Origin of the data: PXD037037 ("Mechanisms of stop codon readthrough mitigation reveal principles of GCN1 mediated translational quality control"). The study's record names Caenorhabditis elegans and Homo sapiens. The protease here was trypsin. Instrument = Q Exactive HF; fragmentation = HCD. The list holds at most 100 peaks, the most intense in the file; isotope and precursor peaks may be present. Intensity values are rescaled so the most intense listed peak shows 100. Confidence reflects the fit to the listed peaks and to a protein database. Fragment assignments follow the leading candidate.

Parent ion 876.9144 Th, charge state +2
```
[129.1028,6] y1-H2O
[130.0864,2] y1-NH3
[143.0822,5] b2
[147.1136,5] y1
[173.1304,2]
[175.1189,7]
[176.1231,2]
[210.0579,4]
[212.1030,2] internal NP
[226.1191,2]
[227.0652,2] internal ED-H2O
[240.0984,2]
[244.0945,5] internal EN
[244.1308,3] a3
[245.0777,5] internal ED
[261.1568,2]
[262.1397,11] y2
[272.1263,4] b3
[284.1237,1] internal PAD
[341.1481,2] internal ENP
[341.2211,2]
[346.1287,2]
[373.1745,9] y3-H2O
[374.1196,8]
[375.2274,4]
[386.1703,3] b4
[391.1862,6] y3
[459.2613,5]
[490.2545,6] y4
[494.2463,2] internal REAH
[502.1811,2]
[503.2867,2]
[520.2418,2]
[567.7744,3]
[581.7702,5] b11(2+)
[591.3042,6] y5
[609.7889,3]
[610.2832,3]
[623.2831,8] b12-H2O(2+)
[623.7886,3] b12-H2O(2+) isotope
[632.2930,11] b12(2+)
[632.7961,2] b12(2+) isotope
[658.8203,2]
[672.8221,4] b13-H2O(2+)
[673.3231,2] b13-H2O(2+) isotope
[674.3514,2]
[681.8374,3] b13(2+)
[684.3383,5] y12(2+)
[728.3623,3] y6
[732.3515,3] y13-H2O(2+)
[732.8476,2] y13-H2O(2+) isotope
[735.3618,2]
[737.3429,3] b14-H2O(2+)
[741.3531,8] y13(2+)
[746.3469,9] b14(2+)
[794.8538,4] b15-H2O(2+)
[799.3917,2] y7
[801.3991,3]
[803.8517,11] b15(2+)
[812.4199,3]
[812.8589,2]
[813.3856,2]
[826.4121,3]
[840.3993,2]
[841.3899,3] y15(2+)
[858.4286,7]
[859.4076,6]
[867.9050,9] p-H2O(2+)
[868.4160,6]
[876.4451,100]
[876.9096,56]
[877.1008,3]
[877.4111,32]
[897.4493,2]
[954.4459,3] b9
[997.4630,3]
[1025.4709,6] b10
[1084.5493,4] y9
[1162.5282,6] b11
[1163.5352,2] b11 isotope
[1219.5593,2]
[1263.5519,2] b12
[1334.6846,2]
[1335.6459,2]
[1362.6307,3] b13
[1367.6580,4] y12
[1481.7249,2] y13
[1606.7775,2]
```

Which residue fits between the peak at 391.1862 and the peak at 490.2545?
The interval measures 99.0683 and matches valine (V), residue mass 99.0684.

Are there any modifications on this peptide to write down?
Nope.

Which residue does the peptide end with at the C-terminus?
K = lysine.

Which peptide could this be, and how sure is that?
AAENPADREAHTVEDK
Reliability: near certain, 99%